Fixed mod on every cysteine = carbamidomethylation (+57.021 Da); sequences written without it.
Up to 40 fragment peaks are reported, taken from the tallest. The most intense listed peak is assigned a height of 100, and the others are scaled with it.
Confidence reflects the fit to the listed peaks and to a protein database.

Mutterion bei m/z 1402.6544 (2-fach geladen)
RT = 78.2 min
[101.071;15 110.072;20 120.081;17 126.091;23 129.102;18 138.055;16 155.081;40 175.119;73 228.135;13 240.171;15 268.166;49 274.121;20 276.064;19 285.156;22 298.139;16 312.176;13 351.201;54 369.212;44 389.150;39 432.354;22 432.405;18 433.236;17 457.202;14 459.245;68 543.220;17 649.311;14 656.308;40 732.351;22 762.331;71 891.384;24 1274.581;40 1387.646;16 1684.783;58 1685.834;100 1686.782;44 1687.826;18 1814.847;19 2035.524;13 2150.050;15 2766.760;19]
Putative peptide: ICDPGLTSFEPEALGNLVEGMDFHR, probability 0.99
Modified residues: only the fixed ones; Monoisotopic mass: 2803.2946 Da; Explained intensity: 60%; Bonds covered: 12 of 24; Species: Mus musculus; Precursor neutral mass: 2803.294 Da
Fragment annotation:
mz,ion
110.07,H immonium
120.08,F immonium
155.08,internal PG
175.12,y1
228.14,internal NL
268.17,internal PGL
274.12,b2
276.06,internal CD
285.16,internal LGN
298.14,internal PEA
312.18,y2
369.21,internal PGLT
389.15,b3
459.25,y3
543.22,b5
656.31,b6
762.33,y6
891.38,y7
1274.58,y11
1684.78,y15
1814.85,b17

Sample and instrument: Source organism: Mus musculus. Peptides were generated by digestion with trypsin. MS instrument: Q Exactive.